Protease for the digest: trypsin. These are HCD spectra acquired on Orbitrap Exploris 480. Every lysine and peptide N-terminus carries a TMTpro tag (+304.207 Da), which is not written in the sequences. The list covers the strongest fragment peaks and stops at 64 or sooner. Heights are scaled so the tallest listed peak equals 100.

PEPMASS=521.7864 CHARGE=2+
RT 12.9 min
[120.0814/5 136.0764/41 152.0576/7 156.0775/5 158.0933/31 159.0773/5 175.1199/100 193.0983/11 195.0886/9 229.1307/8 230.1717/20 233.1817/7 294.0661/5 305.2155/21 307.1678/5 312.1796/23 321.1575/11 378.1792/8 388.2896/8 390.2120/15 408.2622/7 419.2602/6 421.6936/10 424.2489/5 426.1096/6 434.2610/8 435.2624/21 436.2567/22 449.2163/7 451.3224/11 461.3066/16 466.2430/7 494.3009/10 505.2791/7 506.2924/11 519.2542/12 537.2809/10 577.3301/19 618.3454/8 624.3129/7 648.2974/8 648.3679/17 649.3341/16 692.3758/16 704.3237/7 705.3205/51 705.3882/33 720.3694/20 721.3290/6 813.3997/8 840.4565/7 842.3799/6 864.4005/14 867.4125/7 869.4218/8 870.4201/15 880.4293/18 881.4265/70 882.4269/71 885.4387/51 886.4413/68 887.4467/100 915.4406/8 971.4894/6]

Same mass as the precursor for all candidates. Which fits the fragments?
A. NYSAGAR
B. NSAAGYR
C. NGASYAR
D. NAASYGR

B, sequence NSAAGYR.

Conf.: 99%
Peak identities: 136.0764 -> imm(Y), 158.0933 -> y1-NH3, 175.1199 -> y1, 305.2155 -> whole tag, 321.1575 -> y2-NH3, 378.1792 -> y3-NH3, 419.2602 -> b1, 449.2163 -> y4-NH3, 466.2430 -> y4, 506.2924 -> b2, 537.2809 -> y5, 577.3301 -> b3, 624.3129 -> y6, 648.3679 -> b4, 705.3882 -> b5